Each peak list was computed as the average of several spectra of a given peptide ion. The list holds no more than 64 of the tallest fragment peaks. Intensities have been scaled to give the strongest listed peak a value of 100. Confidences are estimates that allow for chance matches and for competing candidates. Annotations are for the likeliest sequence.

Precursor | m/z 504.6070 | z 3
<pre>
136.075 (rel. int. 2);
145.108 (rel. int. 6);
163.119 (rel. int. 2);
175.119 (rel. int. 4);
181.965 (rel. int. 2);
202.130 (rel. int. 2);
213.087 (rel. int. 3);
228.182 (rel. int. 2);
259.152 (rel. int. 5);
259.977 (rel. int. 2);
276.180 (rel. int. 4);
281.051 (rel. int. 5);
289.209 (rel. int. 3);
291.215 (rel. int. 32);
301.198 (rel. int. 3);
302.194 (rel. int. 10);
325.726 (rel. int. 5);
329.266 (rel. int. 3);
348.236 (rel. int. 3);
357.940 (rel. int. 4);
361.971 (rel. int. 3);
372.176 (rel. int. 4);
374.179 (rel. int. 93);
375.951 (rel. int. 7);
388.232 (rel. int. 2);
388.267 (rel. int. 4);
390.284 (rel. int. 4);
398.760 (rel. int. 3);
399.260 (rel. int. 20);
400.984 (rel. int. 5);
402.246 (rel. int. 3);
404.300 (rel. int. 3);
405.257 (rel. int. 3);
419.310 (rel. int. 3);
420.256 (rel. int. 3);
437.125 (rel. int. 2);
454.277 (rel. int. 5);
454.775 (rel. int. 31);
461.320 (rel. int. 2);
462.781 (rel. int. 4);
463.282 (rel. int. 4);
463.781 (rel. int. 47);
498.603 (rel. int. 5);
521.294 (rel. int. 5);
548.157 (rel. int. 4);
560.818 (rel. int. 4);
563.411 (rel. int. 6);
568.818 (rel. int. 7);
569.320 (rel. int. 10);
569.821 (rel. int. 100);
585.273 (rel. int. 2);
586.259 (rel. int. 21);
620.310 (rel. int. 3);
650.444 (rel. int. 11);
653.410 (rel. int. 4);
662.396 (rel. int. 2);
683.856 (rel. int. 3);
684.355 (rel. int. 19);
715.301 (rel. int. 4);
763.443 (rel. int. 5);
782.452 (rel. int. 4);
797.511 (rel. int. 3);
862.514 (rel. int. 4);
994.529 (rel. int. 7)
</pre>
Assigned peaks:
- 145.108: tag ion
- 202.130: b1
- 213.087: internal DP
- 259.152: b2
- 291.215: y1
- 325.726: y3²⁺
- 374.179: b3
- 399.260: y4²⁺
- 454.775: y5-H2O²⁺
- 463.781: y5²⁺
- 498.603: precursor-H2O³⁺
- 521.294: y6²⁺
- 560.818: y7-H2O²⁺
- 563.411: y2
- 569.821: y7²⁺
- 586.259: b5
- 650.444: y3
- 715.301: b6
- 797.511: y4
Call: (+144.10)-GGDPDEFSK(+144.10)K(+144.10)
ID confidence: almost certain
Modifications: an iTRAQ 4-plex tag on the N-terminus, an iTRAQ 4-plex tag on K9 and an iTRAQ 4-plex tag on K10 | Monoisotopic mass: 1510.7993 Da

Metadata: Species sampled: Plasmodium falciparum. The peptide ions were fragmented by HCD.